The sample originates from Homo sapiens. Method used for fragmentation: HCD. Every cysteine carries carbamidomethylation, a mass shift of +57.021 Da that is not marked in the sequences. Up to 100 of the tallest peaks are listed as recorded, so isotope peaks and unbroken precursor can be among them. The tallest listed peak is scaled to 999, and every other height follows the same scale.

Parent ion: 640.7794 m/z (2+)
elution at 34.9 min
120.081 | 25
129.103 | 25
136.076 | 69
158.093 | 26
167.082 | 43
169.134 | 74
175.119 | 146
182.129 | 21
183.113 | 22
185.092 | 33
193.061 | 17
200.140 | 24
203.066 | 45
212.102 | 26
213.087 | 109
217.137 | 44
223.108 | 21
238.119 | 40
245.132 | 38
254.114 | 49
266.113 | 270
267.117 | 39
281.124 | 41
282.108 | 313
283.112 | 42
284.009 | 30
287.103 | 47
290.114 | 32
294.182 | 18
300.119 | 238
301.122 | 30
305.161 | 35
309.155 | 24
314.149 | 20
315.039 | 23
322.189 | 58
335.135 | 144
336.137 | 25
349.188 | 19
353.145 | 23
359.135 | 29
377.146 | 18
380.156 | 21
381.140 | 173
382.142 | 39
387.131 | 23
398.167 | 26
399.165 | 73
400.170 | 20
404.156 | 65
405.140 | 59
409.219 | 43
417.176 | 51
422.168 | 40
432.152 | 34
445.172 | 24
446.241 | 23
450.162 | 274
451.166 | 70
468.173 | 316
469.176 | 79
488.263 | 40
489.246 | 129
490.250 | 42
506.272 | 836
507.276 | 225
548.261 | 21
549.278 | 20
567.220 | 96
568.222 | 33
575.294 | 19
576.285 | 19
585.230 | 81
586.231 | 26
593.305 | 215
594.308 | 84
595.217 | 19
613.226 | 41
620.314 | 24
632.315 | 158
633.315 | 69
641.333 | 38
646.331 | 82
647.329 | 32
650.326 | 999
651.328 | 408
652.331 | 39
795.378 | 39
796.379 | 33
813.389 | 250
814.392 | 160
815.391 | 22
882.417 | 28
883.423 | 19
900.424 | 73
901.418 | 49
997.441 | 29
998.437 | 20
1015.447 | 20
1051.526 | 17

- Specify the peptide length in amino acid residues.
  It contains 12 residues.

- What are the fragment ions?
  [(120.081, "imm F"), (136.076, "imm Y"), (158.093, "y1-NH3"), (167.082, "int(SP-H2O)"), (175.119, "y1"), (185.092, "int(SP)"), (203.066, "int(DS)"), (213.087, "int(PD)"), (238.119, "a3"), (266.113, "b3"), (267.117, "b3 13C"), (282.108, "int(PDS-H2O)"), (283.112, "int(PDS-H2O) 13C"), (300.119, "int(PDS)"), (301.122, "int(PDS) 13C"), (305.161, "y2-NH3"), (322.189, "y2"), (353.145, "a4"), (381.140, "b4"), (382.142, "b4 13C"), (409.219, "y3"), (450.162, "b5-H2O"), (451.166, "b5-H2O 13C"), (468.173, "b5"), (469.176, "b5 13C"), (488.263, "y4-H2O"), (489.246, "y4-NH3"), (490.250, "y4-NH3 13C"), (506.272, "y4"), (507.276, "y4 13C"), (575.294, "y5-H2O"), (593.305, "y5"), (594.308, "y5 13C"), (613.226, "b6-H2O"), (632.315, "y6-H2O"), (633.315, "y6-H2O 13C"), (650.326, "y6"), (651.328, "y6 13C"), (652.331, "y6 13C2"), (795.378, "y7-H2O"), (796.379, "y7-H2O 13C"), (813.389, "y7"), (814.392, "y7 13C"), (815.391, "y7 13C2"), (882.417, "y8-H2O"), (883.423, "y8-H2O 13C"), (900.424, "y8"), (997.441, "y9-H2O"), (998.437, "y9-H2O 13C"), (1015.447, "y9")]

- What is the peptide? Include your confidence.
  [Gln->pyro-Glu]-QGPDSYGSPSFR
Confidence: very high, 99%